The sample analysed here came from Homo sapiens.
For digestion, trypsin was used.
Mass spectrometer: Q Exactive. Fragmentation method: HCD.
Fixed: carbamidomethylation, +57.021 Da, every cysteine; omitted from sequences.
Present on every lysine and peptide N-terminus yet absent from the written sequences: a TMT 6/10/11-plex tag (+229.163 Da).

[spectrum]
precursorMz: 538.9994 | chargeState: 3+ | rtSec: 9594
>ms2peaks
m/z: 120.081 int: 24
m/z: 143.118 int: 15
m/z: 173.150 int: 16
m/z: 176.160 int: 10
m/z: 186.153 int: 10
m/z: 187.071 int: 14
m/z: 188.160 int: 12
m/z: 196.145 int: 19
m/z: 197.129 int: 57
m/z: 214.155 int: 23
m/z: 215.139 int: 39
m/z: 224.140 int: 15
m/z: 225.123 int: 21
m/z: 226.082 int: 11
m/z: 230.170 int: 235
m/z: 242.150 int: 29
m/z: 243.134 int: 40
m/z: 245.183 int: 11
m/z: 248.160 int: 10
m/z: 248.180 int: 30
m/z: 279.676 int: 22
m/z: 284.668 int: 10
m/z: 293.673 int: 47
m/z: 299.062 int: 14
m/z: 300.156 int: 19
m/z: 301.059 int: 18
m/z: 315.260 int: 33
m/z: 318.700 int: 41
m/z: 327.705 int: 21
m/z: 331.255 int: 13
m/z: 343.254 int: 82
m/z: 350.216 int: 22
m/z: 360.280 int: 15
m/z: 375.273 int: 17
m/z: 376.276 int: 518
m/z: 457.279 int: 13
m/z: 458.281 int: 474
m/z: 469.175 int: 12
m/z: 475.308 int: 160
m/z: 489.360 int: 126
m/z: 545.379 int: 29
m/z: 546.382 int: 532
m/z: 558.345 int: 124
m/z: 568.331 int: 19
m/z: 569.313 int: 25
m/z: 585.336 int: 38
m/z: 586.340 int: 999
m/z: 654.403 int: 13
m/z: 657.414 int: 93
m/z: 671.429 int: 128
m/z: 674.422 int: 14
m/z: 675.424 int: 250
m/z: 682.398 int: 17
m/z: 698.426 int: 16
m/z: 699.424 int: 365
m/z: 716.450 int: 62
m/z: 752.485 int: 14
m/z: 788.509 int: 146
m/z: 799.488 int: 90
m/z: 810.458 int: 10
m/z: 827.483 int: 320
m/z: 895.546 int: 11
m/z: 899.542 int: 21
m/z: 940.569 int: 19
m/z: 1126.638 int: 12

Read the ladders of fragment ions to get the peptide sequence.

The neutral mass is 1613.976 Da for the 3+ precursor at m/z 538.9994.

Reading from the C-terminal end, the y series starts at water plus a proton (19.018):
y1 376.276: +357.258 = K(+229.16)
y2 489.360: +113.084 = L/I
y3 546.382: +57.022 = G
y4 675.424: +129.042 = E
y5 788.509: +113.085 = L/I
Difference between MH+ and the last y ion: 826.47 = a gap (residues unknown)

b ions read from the N-terminal end; the starting point is a proton (1.007):
b1 343.254: +342.247 = L/I with the terminal +229.16
b2 458.281: +115.027 = D
b3 586.340: +128.059 = Q
b4 699.424: +113.084 = L/I
b5 827.483: +128.059 = Q
b6 940.569: +113.086 = L/I
b? 1126.638: +186.069 = a mass that would fit W, or A + D, or E + G
Interval from the last b ion to the full peptide (MH+ less H2O): 470.34 = a mass that would fit K(+229.16) + L/I

The spectrum is assigned to LDQLQLEGLK, calculated mass 1613.976 Da. Note that the steps do not separate L from I.

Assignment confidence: 0.99
Ions assigned: 187.071 is EG internal, 214.155 is QL-CO internal, 215.139 is LE-CO internal, 225.123 is LE-H2O internal, 230.170 is tag ion, 242.150 is QL internal, 243.134 is LE internal, 245.183 is y2 2+, 300.156 is LEG internal, 315.260 is a1, 343.254 is b1, 376.276 is y1, 458.281 is b2, 489.360 is y2, 546.382 is y3, 558.345 is a3, 568.331 is b3-H2O, 569.313 is b3-NH3, 586.340 is b3, 657.414 is y4-H2O, 671.429 is a4, 675.424 is y4, 682.398 is b4-NH3, 699.424 is b4, 788.509 is y5, 799.488 is a5, 810.458 is b5-NH3, 827.483 is b5, 899.542 is y6-NH3, 940.569 is b6, 1126.638 is b8